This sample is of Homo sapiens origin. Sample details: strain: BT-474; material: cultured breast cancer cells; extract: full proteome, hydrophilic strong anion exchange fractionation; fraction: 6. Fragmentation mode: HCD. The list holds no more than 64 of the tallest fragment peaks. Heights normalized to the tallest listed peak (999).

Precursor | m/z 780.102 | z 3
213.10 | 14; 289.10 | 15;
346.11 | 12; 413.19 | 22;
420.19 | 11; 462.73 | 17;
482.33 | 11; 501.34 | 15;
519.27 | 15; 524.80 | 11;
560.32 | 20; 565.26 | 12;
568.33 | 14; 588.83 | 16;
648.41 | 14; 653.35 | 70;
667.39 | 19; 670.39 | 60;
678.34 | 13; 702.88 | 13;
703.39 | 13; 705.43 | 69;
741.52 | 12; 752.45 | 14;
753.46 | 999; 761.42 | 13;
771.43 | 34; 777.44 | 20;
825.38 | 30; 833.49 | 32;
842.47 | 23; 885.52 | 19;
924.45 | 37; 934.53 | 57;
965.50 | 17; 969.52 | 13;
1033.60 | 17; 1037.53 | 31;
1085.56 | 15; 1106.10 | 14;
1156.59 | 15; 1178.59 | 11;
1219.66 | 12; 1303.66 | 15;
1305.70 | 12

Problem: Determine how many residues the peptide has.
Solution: The peptide is 23 residues long.

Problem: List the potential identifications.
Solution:
1. VLGLHFLGPNAGEVTQGFALGIK [99%]

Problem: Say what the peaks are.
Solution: b13^2+ (653.35) | y7 (705.43) | y8 (833.49) | b11^2+ (560.32) | b6 (667.39) | y10 (1033.60) | b12^2+ (588.83) | y5 (501.34) | y6 (648.41) | y19-H2O^2+ (969.52) | b14^2+ isotope (703.39) | b14^2+ (702.88) | b13 (1305.70) | y12 (1219.66) | b10^2+ (524.80)